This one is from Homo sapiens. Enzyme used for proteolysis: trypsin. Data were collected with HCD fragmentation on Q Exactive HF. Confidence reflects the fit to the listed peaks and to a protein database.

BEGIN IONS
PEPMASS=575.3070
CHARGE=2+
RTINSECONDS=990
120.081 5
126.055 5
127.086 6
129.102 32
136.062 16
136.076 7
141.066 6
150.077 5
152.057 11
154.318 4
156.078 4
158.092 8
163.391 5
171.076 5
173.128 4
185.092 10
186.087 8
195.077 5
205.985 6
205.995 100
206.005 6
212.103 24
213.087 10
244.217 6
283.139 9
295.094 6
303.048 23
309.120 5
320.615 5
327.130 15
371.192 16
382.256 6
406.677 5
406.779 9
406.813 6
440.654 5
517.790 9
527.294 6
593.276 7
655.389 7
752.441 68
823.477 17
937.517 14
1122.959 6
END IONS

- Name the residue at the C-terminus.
  Alanine, A.

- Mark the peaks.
  y4 = 371.19 | y5 = 527.29 | y6 = 655.39 | y7 = 752.44 | y8 = 823.48 | y9 = 937.52 | y10^2 = 517.79 | b2 = 213.09 | b3 = 327.13 | b2-H2O = 195.08 | b3-H2O = 309.12 | a2 = 185.09 | int. PNA = 283.14 | int. PKR = 382.26

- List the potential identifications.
  DPNAPKRPPSA
Confidence: 99%
Not ruled out: nothing close

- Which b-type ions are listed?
  b2 and b3.

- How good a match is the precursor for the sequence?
  The m/z should be 575.3042 in theory, so the error is +4.9 ppm.

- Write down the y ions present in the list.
  y4, y5, y6, y7, y8, y9 and y10.